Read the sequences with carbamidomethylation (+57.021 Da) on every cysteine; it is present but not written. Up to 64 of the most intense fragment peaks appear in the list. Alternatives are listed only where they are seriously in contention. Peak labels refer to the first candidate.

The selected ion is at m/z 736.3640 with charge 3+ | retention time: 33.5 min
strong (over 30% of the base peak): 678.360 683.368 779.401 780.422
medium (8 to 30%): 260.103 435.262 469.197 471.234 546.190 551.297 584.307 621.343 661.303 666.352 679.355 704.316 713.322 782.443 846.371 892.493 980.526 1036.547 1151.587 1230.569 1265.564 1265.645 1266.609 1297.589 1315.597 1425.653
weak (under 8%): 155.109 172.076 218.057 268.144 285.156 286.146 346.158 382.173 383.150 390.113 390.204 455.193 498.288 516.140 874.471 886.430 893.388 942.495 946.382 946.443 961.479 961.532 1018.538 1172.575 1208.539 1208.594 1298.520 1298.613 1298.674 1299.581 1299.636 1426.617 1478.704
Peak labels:
b3: 285.156
b4-18: 382.173
b4-17: 383.150
y7^2: 390.204
b6: 584.307
y5: 621.343
b7-17: 666.352
y6: 678.360
b7: 683.368
y14-18^2: 704.316
y14^2: 713.322
y7: 779.401
b8: 782.443
y8-18: 874.471
y8: 892.493
y10-18: 1018.538
y10: 1036.547
y11: 1151.587
y12: 1208.594
b14-18: 1297.589
b14: 1315.597
y14: 1425.653
Best hit: NGIDALVVCGGDGSLTGADLFR
Estimated probability: 0.99
Next best: none
Modifications: only the fixed ones | Chemical formula: C93H151N27O33S | Theoretical neutral mass: 2206.0688 Da | Precursor error: +0.6 ppm | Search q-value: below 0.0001

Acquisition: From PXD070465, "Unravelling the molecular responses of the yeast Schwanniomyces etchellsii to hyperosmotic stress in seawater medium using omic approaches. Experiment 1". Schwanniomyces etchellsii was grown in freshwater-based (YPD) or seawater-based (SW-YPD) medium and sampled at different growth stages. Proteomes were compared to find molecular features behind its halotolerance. Recorded for this sample: organism: Schwanniomyces etchellsii; strain: CECT 11406; material: yeast cells. Proteins were proteolysed with trypsin. The peptides were measured on TripleTOF 6600+.